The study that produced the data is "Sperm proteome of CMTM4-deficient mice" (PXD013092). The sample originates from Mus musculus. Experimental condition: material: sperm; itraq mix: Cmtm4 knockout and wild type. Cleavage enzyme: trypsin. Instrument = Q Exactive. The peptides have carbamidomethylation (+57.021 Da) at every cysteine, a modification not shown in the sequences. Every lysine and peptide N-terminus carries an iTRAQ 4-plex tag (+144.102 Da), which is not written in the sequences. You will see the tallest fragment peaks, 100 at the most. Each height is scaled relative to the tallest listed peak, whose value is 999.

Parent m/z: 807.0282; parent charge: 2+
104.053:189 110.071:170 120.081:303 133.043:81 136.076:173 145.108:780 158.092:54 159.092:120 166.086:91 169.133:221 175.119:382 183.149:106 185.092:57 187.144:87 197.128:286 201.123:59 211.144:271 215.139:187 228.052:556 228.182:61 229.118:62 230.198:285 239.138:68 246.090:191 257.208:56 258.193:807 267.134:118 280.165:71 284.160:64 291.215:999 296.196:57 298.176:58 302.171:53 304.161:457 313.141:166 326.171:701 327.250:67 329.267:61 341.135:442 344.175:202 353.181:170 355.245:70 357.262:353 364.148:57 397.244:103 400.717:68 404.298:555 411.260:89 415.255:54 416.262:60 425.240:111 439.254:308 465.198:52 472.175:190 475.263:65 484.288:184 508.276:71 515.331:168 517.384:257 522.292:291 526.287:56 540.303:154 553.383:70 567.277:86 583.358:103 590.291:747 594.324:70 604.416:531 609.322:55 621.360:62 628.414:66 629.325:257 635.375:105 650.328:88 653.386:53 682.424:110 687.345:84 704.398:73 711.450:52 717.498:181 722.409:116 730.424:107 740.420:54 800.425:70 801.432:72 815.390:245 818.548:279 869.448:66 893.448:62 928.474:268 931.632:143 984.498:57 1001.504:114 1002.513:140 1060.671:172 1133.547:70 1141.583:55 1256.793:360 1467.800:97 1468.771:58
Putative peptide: IVPVEITISLLK
Estimated probability: 0.99
Modified residues: only the fixed ones
Chemical formula: C71[13C]6H137N15[15N]2O19
Calculated mass: 1612.0419 Da
Precursor mass error: -0.0 ppm
Intensity explained: 41%
Cleavages seen: 10 of 11
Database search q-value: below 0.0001
Precursor neutral mass: 1612.042 Da
Marked peaks: 291.215 is y1, 258.193 is b1, 145.108 is tag ion, 326.171 is int(PVE), 404.298 is y2, 604.416 is y4, 1256.793 is y10, 357.262 is b2, 439.254 is int(PVEI), 230.198 is a1, 818.548 is y6, 517.384 is y3, 717.498 is y5, 1060.671 is y8, 540.303 is int(PVEIT), 931.632 is y7, 425.240 is int(VPVE), 682.424 is b5, 553.383 is b4, 284.160 is int(TIS-H2O), 329.267 is a2, 296.196 is int(VPV), 415.255 is int(ITIS), 653.386 is int(PVEITI), 302.171 is int(TIS)